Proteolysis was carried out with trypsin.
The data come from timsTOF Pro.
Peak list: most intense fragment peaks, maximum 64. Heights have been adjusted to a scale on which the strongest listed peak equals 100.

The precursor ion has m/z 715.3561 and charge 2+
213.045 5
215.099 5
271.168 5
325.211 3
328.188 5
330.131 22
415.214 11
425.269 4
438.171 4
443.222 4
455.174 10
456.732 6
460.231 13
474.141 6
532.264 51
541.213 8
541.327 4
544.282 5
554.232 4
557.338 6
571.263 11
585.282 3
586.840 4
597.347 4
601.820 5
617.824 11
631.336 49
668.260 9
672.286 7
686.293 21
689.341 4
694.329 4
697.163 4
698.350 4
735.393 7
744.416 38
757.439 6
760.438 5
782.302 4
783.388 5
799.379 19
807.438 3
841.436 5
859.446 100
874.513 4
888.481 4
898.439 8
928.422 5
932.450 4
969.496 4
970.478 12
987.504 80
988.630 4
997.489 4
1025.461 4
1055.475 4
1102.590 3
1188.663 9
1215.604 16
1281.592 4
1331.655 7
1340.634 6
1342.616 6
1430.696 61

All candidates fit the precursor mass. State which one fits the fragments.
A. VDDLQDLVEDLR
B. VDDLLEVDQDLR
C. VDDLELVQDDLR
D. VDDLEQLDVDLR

Answer: A, VDDLQDLVEDLR.

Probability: 99%
Fragment ions: 859.446 is y7, 987.504 is y8, 532.264 is y4, 631.336 is y5, 744.416 is y6, 330.131 is b3, 686.293 is b6, 799.379 is b7, 1215.604 is y10, 970.478 is y8-NH3, 415.214 is a4, 571.263 is b5, 898.439 is b8, 841.436 is y7-H2O, 215.099 is b2, 969.496 is y8-H2O, 554.232 is b5-NH3, 443.222 is b4